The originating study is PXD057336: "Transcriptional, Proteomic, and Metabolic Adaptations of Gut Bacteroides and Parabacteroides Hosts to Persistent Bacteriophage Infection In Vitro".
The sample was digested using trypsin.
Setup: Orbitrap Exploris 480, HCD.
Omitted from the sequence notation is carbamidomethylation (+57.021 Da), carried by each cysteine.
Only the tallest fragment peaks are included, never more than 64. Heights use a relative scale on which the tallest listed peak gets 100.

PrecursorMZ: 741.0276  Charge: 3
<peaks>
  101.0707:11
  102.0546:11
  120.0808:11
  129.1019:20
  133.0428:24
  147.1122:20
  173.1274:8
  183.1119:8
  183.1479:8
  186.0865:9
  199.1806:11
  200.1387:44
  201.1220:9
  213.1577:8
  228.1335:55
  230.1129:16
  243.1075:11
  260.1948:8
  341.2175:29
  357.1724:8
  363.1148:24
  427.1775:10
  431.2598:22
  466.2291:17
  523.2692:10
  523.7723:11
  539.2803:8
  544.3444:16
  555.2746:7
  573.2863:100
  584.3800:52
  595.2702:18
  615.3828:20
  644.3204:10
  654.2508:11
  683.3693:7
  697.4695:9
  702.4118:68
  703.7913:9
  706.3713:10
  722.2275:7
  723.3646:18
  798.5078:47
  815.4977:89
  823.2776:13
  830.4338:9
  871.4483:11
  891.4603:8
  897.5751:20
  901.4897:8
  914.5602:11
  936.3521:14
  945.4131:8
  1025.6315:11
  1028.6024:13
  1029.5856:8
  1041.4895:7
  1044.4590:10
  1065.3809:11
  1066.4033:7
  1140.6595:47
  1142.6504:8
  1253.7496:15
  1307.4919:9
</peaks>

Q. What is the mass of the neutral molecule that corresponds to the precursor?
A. Computed: 2220.061 Da. Method: (m/z − 1.00728) × 3.

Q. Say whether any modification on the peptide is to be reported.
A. Yes, report oxidation on M6.

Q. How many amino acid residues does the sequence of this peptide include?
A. The peptide is 20 residues long.

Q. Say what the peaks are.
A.
- 101.07: Q immonium
- 102.05: E immonium
- 129.10: y1-H2O
- 133.04: C(cam) immonium
- 147.11: y1
- 363.11: b3
- 431.26: y4
- 544.34: y5
- 615.38: y6
- 702.41: y7
- 722.23: b6
- 815.50: y8
- 823.28: b7
- 914.56: y9
- 936.35: b8
- 1028.60: y10
- 1307.49: b11

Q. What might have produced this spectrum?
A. MACPDM[Oxidation]TLEQNVLSALGQVK (0.98)
Probable second peptide in the scan: NLIDQVTIPAGVLK [z=2] - b2 228.13, y2 260.19, b3 341.22, b6 683.37, y8 798.51, y9 897.58, y10 1025.63, y11 1140.66, y12 1253.75